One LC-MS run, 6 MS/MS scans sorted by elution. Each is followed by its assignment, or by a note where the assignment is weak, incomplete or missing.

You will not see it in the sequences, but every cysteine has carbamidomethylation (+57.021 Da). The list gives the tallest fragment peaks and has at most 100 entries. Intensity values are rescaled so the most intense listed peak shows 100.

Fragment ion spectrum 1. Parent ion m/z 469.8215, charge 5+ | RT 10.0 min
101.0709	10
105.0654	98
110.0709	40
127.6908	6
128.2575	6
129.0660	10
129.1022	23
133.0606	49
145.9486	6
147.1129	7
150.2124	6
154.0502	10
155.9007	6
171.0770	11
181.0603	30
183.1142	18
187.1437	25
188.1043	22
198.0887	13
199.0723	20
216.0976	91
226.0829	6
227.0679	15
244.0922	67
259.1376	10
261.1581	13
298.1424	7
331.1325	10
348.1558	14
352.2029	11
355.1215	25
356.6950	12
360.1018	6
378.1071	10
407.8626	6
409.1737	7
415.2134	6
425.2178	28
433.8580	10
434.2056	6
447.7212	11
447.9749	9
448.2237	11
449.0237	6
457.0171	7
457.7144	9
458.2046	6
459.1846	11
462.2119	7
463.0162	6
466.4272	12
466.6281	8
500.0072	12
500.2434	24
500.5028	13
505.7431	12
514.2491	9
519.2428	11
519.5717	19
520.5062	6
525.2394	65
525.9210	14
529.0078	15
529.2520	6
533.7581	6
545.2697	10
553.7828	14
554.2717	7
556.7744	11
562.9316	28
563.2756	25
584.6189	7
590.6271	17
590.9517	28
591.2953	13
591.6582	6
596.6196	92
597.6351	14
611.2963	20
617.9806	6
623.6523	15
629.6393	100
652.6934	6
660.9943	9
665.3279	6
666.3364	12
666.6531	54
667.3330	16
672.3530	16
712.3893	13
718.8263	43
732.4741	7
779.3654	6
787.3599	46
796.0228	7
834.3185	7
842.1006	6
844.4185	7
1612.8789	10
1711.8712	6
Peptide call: SQN[Deamidated]QVTIHSQDQEHGHKENK
Probability correct: 50%
Not ruled out: SQNQ[Deamidated]VTIHSQDQEHGHKENK - 45%
Source protein: Semenogelin-2 (SEMG2, Q02383)
Peak assignments, assuming the first:
101.0709	imm(Q)
110.0709	imm(H)
129.1022	y1-H2O
147.1129	y1
188.1043	a2
198.0887	b2-H2O
199.0723	b2-NH3
216.0976	b2
261.1581	y2
356.6950	y6++
407.8626	y10+++
425.2178	y7++
459.1846	b4
525.2394	y13+++
562.9316	y14+++
596.6196	y15+++
629.6393	y16+++
718.8263	y12++
787.3599	y13++

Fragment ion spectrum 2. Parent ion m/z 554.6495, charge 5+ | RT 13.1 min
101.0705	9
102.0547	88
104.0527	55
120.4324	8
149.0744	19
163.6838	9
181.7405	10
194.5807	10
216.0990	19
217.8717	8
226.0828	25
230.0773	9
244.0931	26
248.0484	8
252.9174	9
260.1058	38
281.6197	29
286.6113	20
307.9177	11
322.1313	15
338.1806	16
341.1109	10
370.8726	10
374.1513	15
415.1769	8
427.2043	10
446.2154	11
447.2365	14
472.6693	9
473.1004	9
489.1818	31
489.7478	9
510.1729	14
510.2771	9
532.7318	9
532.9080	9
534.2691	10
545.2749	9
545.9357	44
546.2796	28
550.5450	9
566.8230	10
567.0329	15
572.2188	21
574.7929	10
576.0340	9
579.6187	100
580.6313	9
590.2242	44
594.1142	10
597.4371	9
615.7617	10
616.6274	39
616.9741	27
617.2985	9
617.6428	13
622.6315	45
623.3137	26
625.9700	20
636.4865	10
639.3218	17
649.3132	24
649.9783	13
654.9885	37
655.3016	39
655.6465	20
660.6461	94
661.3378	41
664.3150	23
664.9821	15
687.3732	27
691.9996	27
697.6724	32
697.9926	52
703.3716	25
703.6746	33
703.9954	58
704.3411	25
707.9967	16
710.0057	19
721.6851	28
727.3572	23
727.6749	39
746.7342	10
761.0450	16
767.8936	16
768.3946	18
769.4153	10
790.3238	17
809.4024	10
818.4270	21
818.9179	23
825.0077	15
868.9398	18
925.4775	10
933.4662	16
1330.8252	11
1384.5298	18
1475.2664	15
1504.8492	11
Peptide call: MQNDTAENETTEKEEKSESRQER
Probability correct: 99%
Not ruled out: none
Modified residues: none
Bonds covered: 11 of 22
Source protein: Caldesmon (CALD1, Q05682)
Peak assignments:
101.0705	imm(Q)
102.0547	imm(E)
104.0527	imm(M)
260.1058	b2
338.1806	y5++
374.1513	b3
446.2154	y7++
489.1818	b4
545.9357	y13+++
572.2188	b5-H2O
574.7929	y9++
579.6187	y14+++
590.2242	b5
622.6315	y15+++
660.6461	y16+++
809.4024	y13-H2O++

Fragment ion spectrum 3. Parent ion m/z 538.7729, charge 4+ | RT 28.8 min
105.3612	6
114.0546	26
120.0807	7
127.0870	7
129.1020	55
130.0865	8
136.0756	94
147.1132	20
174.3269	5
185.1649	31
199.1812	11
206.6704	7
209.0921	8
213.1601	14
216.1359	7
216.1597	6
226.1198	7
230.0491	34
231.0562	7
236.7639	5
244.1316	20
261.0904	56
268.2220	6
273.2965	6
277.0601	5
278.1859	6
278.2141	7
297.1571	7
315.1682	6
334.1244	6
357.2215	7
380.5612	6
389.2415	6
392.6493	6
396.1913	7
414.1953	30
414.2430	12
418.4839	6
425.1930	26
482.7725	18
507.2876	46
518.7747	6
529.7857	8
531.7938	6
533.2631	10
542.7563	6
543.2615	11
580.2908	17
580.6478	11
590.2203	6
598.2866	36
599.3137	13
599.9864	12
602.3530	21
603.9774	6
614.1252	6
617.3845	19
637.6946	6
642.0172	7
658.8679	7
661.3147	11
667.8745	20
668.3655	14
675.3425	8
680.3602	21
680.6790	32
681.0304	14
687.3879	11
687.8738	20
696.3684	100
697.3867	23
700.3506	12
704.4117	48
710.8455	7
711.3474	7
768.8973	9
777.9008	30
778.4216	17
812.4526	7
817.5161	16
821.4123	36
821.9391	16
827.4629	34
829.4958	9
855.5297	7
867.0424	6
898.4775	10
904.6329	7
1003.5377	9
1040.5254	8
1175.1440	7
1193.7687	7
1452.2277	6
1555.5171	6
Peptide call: [Carbamyl]-ANKGPSYGMSREVQSKIEK
Probability correct: 90%
Not ruled out: none
Modified residues: carbamylation on the N-terminus
Bonds covered: 8 of 18
Source protein: Transgelin (TAGLN, Q01995)
Peak assignments:
129.1020	y1-H2O
130.0865	y1-NH3
136.0756	imm(Y)
147.1132	y1
297.1571	int. VQS-H2O
315.1682	int. VQS
389.2415	y3
396.1913	b4-H2O
580.2908	y15+++
598.2866	b6
599.3137	y16+++
696.3684	y12++
710.8455	b13++
711.3474	b13++ M+1
768.8973	y13-H2O++
777.9008	y13++
821.4123	y14++

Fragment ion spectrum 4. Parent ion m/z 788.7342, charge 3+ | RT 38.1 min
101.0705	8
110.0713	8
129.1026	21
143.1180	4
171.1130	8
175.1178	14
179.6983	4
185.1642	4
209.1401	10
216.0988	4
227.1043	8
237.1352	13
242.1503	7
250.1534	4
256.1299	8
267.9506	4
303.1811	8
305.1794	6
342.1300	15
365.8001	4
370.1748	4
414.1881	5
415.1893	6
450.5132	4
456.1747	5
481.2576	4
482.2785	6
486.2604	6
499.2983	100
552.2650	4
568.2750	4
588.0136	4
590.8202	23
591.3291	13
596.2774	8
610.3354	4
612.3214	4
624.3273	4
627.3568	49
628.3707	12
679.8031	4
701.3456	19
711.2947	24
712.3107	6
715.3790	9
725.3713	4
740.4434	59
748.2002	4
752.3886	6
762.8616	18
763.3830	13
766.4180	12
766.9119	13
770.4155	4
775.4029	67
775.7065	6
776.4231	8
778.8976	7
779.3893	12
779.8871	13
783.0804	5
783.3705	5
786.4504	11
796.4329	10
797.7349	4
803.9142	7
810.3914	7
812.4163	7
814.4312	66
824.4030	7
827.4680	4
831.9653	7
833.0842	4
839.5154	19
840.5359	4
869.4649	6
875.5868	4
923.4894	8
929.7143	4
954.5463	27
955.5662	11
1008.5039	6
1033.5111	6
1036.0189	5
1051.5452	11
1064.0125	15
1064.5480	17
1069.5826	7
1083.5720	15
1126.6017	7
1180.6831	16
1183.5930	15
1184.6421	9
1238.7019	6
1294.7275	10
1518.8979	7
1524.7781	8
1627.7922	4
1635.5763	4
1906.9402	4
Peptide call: VKEESQLPGTGGPEDVLQPVQR at M+1
Probability correct: 90%
Not ruled out: none
Modified residues: none
Bonds covered: 12 of 21
Source protein: A-kinase anchor protein 12 (AKAP12, Q02952)
Peak assignments:
101.0705	imm(Q)
175.1178	y1
216.0988	int. SQ
227.1043	int. PE
242.1503	int. QL
250.1534	y4++
256.1299	int. PGT
303.1811	y2
342.1300	int. PED
370.1748	int. PGTGG
482.2785	y4-NH3
486.2604	b4
499.2983	y4
590.8202	y10++
610.3354	y5-NH3
627.3568	y5
701.3456	b6
740.4434	y6
762.8616	b15++
775.4029	y15++
814.4312	b7
839.5154	y7
954.5463	y8
1051.5452	b10-H2O
1083.5720	y9
1183.5930	b12

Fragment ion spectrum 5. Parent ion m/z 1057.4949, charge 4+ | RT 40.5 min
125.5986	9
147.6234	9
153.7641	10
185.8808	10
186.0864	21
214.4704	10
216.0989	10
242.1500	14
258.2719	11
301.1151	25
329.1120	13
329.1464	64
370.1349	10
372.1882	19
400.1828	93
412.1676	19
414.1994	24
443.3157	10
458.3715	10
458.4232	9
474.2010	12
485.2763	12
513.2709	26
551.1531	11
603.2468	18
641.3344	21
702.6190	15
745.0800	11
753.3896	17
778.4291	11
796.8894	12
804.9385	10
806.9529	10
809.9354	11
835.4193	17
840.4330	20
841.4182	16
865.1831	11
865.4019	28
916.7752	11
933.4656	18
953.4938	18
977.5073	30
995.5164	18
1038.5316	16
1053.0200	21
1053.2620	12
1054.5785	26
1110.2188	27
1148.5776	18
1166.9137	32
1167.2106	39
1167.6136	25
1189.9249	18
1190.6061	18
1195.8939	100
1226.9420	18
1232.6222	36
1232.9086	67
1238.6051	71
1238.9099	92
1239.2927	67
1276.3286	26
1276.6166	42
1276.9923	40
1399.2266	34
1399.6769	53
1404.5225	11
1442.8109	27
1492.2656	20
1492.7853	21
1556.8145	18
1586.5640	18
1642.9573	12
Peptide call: VDNALQSGNSQESVTEQ[Deamidated]DSKDSTYSLSSTLTLSKADYEK
Probability correct: 35%
Not ruled out: VDNALQSGNSQESVTEQDSKDSTYSLSSTLTLSKADYEK at M+1 - 25%; VDNALQSGN[Deamidated]SQESVTEQDSKDSTYSLSSTLTLSKADYEK - 15%; VDNALQSGNSQ[Deamidated]ESVTEQDSKDSTYSLSSTLTLSKADYEK - 10%
Peak assignments, assuming the first:
301.1151	int. DNA
329.1464	b3
372.1882	a4
400.1828	b4
414.1994	int. DNAL
485.2763	a5
513.2709	b5
641.3344	b6
753.3896	y6
778.4291	y14++
933.4656	y25+++
953.4938	y8
1053.2620	parent-NH3++++
1167.2106	y32+++
1167.6136	y10
1238.9099	y34+++
1276.6166	y35+++
1399.6769	y25++

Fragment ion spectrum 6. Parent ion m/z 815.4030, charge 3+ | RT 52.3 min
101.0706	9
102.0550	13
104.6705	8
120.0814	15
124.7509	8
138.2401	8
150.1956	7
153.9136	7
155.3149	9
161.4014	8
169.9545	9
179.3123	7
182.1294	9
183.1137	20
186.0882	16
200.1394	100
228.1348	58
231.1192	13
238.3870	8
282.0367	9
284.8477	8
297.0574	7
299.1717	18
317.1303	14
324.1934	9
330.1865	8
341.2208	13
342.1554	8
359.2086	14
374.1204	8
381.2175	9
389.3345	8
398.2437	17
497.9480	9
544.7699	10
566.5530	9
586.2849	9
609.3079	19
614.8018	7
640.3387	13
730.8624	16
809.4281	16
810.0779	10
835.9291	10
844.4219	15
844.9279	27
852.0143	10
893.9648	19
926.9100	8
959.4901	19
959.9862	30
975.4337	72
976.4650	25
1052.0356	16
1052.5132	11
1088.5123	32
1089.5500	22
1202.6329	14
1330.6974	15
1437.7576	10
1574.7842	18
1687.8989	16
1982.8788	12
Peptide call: QVLGQMVIDEELLGDGHSYSPR at M+1
Probability correct: 90%
Not ruled out: none
Modified residues: none
Bonds covered: 8 of 21
Source protein: Proteasome subunit beta type-4 (PSMB4, P28070)
Peak assignments:
101.0706	a1
102.0550	imm(E)
200.1394	a2
228.1348	b2
299.1717	int. LGQ
317.1303	int. GQM
324.1934	b3-NH3
341.2208	b3
359.2086	y3
374.1204	int. DEE
381.2175	b4-NH3
398.2437	b4
544.7699	y10++
609.3079	y5
844.4219	y15++
844.9279	y15++ M+1
975.4337	y9
1088.5123	y10

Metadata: The sample comes from Homo sapiens. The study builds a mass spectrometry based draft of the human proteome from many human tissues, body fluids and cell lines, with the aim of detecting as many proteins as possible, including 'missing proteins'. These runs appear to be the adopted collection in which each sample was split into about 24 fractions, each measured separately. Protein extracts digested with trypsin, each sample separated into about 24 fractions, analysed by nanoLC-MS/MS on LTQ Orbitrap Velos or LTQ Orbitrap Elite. For digestion, trypsin was used. Ion dissociation was performed by HCD.